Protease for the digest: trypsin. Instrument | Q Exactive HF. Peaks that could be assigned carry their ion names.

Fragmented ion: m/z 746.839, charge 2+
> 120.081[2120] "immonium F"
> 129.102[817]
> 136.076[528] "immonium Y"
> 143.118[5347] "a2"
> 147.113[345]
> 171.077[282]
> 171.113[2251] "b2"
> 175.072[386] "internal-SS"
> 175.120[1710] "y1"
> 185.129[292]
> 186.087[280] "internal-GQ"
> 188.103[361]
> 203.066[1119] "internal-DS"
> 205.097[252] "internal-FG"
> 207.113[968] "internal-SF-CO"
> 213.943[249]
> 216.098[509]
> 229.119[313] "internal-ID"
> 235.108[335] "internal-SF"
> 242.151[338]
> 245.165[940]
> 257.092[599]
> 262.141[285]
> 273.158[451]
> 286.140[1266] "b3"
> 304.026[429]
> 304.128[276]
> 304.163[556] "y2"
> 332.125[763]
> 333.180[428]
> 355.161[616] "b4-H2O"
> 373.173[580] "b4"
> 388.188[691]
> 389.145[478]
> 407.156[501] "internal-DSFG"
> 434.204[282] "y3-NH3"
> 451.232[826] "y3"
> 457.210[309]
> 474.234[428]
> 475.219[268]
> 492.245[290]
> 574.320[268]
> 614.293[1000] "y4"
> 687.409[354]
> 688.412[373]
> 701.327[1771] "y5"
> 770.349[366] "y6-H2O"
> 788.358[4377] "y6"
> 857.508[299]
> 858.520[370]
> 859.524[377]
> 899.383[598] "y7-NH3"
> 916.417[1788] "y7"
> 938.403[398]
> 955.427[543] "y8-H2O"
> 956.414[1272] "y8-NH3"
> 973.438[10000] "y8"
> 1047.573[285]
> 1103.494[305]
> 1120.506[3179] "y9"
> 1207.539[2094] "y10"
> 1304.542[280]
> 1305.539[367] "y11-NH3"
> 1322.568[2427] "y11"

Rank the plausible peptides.
GIDSFGQSSYFER [firm, 99%]
Likely co-fragmented peptide: NTNDGMGIIQIADK/2 at m/z 745.37, with y1 147.113, b2 216.098, y2 262.141, y3 333.180, y5 574.320, y6 687.409, y8 857.508